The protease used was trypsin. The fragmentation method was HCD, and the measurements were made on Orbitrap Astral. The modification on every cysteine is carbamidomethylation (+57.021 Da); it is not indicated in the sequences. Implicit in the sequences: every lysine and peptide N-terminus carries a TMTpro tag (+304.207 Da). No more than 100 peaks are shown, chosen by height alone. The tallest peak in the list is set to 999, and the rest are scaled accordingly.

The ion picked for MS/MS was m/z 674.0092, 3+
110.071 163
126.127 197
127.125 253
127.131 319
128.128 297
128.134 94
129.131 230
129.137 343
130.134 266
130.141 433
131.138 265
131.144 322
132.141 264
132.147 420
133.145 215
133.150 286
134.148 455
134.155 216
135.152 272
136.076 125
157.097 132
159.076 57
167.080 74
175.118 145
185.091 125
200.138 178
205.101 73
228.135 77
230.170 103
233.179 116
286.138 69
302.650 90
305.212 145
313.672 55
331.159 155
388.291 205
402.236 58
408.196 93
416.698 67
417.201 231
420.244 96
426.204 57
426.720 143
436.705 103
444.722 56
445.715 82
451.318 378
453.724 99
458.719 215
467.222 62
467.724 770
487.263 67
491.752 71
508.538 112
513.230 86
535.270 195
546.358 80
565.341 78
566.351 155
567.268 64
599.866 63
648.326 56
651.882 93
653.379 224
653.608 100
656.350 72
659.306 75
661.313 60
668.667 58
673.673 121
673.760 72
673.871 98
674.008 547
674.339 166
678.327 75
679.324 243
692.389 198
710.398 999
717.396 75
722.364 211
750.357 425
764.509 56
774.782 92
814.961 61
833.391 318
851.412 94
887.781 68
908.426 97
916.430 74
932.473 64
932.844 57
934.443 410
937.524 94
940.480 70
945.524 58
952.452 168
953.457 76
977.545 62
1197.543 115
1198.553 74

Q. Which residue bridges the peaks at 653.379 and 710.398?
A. Between the peaks lies a gap of 57.019, matching glycine (G), for which the residue mass is 57.021.

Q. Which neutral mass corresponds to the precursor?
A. The calculation (m/z − 1.00728) × 3 returns 2019.006 Da.

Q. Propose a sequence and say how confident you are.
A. DDSGATTMNIGSDK (99%)

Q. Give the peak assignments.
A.
  126.13 reporter ion
  127.13 reporter ion
  127.13 reporter ion
  128.13 reporter ion
  128.13 reporter ion
  129.13 reporter ion
  129.14 reporter ion
  130.13 reporter ion
  130.14 reporter ion
  131.14 reporter ion
  131.14 reporter ion
  132.14 reporter ion
  132.15 reporter ion
  133.15 reporter ion
  133.15 reporter ion
  134.15 reporter ion
  134.16 reporter ion
  135.15 reporter ion
  305.21 whole tag
  331.16 internal GATT
  420.24 b1
  451.32 y1
  535.27 b2
  566.35 y2
  653.38 y3
  661.31 b4-H2O
  674.01 prec+++
  674.34 prec+++ iso1
  679.32 b4
  692.39 y4-H2O
  710.40 y4
  722.36 a5
  750.36 b5
  833.39 b6-H2O
  851.41 b6
  934.44 b7-H2O
  937.52 y6
  952.45 b7
  953.46 b7 iso1
  1197.54 b9
  1198.55 b9 iso1